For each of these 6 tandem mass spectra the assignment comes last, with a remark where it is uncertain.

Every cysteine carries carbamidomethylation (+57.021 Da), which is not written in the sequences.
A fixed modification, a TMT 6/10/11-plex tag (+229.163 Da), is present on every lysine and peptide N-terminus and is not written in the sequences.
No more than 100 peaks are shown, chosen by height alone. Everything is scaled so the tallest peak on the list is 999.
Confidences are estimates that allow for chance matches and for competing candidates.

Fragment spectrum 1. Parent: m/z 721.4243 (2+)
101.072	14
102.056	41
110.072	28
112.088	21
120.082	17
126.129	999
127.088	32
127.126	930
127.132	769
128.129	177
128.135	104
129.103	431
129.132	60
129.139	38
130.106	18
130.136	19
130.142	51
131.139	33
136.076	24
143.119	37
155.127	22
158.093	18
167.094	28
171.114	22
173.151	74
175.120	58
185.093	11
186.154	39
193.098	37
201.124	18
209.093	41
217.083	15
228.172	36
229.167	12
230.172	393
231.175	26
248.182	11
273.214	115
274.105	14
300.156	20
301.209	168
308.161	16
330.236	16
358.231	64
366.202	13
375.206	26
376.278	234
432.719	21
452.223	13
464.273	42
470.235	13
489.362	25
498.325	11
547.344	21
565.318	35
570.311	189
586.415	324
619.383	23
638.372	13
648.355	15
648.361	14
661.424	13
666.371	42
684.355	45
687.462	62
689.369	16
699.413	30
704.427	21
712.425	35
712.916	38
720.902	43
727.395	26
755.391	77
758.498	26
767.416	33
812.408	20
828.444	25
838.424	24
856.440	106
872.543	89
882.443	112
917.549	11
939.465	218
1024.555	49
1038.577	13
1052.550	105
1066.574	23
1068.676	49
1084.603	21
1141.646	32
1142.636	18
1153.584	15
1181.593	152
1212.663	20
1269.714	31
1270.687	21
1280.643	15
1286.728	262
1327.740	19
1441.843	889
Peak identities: 376.278 = y1+; 489.362 = y2+; 586.415 = y3+; 687.462 = y4+; 758.498 = y5+; 872.543 = y6+; 1141.646 = y9+; 301.209 = b1+; 358.231 = b2+; 570.311 = b4+; 684.355 = b5+; 755.391 = b6+; 856.440 = b7+; 1066.574 = b9+; 838.424 = b7-H2O+; 273.214 = a1+; 330.236 = a2+; 727.395 = a6+; 828.444 = a7+; 1038.577 = a9+; 712.425 = prec-H2O++; 712.916 = prec-NH3++; 1441.843 = prec+; 230.172 = whole tag; 126.129 = tag reporter; 127.126 = tag reporter; 127.132 = tag reporter; 128.129 = tag reporter; 128.135 = tag reporter; 129.132 = tag reporter; 129.139 = tag reporter; 130.136 = tag reporter; 130.142 = tag reporter; 131.139 = tag reporter; 231.175 = whole tag M+1
Call: AGPDNATPLK
Estimated probability: 99%

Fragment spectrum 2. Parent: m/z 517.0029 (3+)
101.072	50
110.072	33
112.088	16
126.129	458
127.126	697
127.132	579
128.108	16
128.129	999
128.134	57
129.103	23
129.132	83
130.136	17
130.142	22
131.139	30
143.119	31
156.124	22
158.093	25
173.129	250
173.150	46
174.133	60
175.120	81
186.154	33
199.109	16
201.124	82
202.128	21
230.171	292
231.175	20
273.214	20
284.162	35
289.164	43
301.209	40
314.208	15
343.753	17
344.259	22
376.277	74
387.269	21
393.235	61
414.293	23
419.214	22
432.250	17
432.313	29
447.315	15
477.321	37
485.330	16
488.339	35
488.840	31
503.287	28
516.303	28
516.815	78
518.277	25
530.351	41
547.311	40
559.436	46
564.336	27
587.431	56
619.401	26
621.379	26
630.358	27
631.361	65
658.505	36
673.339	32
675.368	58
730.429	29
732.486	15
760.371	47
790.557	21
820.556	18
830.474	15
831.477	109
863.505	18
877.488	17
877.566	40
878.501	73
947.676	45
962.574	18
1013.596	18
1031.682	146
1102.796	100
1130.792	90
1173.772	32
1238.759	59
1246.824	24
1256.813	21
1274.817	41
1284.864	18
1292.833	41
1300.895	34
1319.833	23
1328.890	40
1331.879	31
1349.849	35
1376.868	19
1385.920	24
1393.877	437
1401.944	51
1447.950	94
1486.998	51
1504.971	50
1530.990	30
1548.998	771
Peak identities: 419.214 = y4+; 863.505 = y6+; 962.574 = y7+; 587.431 = b1+; 343.753 = b2++; 387.269 = b3++; 1130.792 = b4+; 1328.890 = b6+; 559.436 = a1+; 658.505 = a2+; 1102.796 = a4+; 1300.895 = a6+; 1548.998 = prec+; 230.171 = whole tag; 126.129 = tag reporter; 127.126 = tag reporter; 127.132 = tag reporter; 128.129 = tag reporter; 128.134 = tag reporter; 129.132 = tag reporter; 130.136 = tag reporter; 130.142 = tag reporter; 131.139 = tag reporter; 231.175 = whole tag M+1
Call: KVSKPTTT
Estimated probability: 55%

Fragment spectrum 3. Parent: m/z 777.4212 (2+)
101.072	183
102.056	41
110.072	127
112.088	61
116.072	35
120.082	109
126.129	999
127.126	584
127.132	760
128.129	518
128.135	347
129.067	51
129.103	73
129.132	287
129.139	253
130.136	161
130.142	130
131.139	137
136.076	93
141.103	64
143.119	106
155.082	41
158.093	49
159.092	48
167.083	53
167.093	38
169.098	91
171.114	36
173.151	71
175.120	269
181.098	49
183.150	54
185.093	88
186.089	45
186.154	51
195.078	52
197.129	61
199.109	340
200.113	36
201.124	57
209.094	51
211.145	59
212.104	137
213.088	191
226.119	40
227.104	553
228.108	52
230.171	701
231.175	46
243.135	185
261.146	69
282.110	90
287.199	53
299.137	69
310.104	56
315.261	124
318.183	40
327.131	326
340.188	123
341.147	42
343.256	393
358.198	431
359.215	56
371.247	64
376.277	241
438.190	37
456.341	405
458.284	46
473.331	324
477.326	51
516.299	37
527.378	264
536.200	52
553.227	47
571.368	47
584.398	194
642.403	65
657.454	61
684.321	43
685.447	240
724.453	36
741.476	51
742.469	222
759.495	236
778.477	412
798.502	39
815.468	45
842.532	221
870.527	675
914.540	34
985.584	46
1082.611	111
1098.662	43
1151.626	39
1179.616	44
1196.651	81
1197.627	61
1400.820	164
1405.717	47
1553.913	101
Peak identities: 261.146 = y2+; 358.198 = y3+; 684.321 = y6+; 343.256 = b1+; 456.341 = b2+; 527.378 = b3+; 584.398 = b4+; 685.447 = b5+; 742.469 = b6+; 870.527 = b7+; 1082.611 = b9+; 1196.651 = b10+; 243.135 = y2-H2O+; 340.188 = y3-H2O+; 724.453 = b6-H2O+; 1179.616 = b10-NH3+; 1405.717 = b12-NH3+; 315.261 = a1+; 657.454 = a5+; 842.532 = a7+; 327.131 = int. PDN; 341.147 = int. QPD; 553.227 = int. PDNPE; 101.072 = Imm-Q; 102.056 = Imm-E; 230.171 = whole tag; 126.129 = tag reporter; 127.126 = tag reporter; 127.132 = tag reporter; 128.129 = tag reporter; 128.135 = tag reporter; 129.132 = tag reporter; 129.139 = tag reporter; 130.136 = tag reporter; 130.142 = tag reporter; 131.139 = tag reporter; 231.175 = whole tag M+1
Call: LIAGTGQPDNPEL
Estimated probability: 99%

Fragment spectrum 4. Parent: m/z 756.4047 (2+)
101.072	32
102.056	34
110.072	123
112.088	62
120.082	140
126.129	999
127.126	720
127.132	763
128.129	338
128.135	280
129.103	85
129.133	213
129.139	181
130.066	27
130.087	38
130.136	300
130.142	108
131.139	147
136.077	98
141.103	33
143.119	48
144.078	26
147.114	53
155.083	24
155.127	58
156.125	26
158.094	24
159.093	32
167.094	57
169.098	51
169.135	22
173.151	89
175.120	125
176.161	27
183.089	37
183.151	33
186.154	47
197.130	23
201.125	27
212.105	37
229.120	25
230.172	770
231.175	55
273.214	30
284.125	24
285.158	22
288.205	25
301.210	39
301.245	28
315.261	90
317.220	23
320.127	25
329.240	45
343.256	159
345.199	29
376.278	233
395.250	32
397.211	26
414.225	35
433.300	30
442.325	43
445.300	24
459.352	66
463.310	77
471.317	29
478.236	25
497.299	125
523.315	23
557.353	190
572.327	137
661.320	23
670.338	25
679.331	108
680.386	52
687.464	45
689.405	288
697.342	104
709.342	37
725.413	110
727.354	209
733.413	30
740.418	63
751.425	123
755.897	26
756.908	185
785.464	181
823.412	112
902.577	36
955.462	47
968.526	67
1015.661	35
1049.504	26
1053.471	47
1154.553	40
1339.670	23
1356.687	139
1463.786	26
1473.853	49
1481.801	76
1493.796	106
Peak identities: 376.278 = y1+; 463.310 = y2+; 689.405 = y4+; 955.462 = y6+; 478.236 = y6++; 343.256 = b1+; 442.325 = b2+; 557.353 = b3+; 823.412 = b5+; 1049.504 = b7+; 445.300 = y2-H2O+; 1053.471 = y7-NH3+; 315.261 = a1+; 102.056 = Imm-E; 230.172 = whole tag; 126.129 = tag reporter; 127.126 = tag reporter; 127.132 = tag reporter; 128.129 = tag reporter; 128.135 = tag reporter; 129.133 = tag reporter; 129.139 = tag reporter; 130.136 = tag reporter; 130.142 = tag reporter; 131.139 = tag reporter; 231.175 = whole tag M+1
Call: IVDIDPESK and a calcium ion in place of two protons (+37.947 Da), position not fixed by the fragments
Estimated probability: 90%

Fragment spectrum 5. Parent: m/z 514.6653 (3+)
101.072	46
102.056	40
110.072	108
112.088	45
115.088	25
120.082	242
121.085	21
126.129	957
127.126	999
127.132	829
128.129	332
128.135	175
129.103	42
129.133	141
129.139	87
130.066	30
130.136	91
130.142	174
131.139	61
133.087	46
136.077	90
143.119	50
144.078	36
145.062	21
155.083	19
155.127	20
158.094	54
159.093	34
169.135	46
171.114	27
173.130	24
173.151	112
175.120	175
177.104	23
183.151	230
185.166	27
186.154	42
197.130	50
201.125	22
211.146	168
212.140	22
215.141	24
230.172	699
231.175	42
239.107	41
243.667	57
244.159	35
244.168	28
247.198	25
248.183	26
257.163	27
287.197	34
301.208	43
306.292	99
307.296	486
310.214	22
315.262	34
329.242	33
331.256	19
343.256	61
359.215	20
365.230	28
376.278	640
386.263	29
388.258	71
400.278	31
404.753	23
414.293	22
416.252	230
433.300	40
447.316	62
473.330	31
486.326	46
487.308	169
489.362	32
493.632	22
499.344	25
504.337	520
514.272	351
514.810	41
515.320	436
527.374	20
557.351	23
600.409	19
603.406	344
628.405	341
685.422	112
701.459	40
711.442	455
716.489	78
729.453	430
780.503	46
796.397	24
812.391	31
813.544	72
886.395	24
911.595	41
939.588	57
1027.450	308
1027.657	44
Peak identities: 376.278 = y1+; 504.337 = y2+; 603.406 = y3+; 716.489 = y4+; 813.544 = y5+; 416.252 = b1+; 628.405 = b3+; 729.453 = b4+; 939.588 = b6+; 486.326 = y2-H2O+; 487.308 = y2-NH3+; 244.159 = y2-NH3++; 711.442 = b4-H2O+; 388.258 = a1+; 600.409 = a3+; 701.459 = a4+; 911.595 = a6+; 183.151 = int. PL-CO; 197.130 = int. LT-H2O; 211.146 = int. PL; 215.141 = int. LT; 310.214 = int. PLV; 101.072 = Imm-Q; 159.093 = Imm-W; 230.172 = whole tag; 126.129 = tag reporter; 127.126 = tag reporter; 127.132 = tag reporter; 128.129 = tag reporter; 128.135 = tag reporter; 129.133 = tag reporter; 129.139 = tag reporter; 130.136 = tag reporter; 130.142 = tag reporter; 131.139 = tag reporter; 231.175 = whole tag M+1
Call: WVLTPLVQK
Estimated probability: 99%

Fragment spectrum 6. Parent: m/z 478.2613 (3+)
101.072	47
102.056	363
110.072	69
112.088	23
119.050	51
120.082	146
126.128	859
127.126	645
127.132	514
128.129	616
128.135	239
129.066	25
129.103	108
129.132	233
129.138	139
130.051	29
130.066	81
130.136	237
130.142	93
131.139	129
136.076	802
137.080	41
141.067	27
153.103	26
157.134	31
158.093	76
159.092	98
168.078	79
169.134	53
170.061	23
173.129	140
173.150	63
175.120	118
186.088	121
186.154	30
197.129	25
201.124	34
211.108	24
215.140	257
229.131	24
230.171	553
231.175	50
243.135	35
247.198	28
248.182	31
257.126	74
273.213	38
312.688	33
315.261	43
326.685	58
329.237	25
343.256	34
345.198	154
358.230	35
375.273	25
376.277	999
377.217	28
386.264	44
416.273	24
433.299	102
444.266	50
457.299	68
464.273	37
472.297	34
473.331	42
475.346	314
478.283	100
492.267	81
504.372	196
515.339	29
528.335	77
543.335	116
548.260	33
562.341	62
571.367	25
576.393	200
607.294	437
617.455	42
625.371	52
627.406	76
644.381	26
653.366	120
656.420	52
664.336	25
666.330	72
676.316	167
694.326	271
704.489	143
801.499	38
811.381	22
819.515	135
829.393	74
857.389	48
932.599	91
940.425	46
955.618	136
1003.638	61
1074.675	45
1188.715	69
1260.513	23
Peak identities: 376.277 = y1+; 475.346 = y2+; 576.393 = y3+; 345.198 = b1+; 492.267 = b2+; 607.294 = b3+; 694.326 = b4+; 857.389 = b5+; 676.316 = b4-H2O+; 940.425 = b6-H2O+; 464.273 = a2+; 666.330 = a4+; 829.393 = a5+; 173.129 = int. TV-CO; 201.124 = int. TV; 120.082 = Imm-F; 136.076 = Imm-Y; 230.171 = whole tag; 126.128 = tag reporter; 127.126 = tag reporter; 127.132 = tag reporter; 128.129 = tag reporter; 128.135 = tag reporter; 129.132 = tag reporter; 129.138 = tag reporter; 130.136 = tag reporter; 130.142 = tag reporter; 131.139 = tag reporter; 137.080 = Imm-Y M+1; 231.175 = whole tag M+1
Call: DFDSYTVK
Estimated probability: 99%

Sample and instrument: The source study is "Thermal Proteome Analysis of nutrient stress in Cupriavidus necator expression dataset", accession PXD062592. Source species: Cupriavidus necator H16. Cells lysed in urea or heated over a 30–100 °C gradient then lysed; tryptic digestion, TMT-10plex labelling for thermal profiling; nano-LC C18, 300 min gradient; Q Exactive positive mode, top-12 DDA HCD; MaxQuant search. The peptides result from digestion with trypsin. Acquisition was done on Q Exactive. Multiply charged fragments may be listed at their singly charged m/z, since the data were charge-deconvoluted.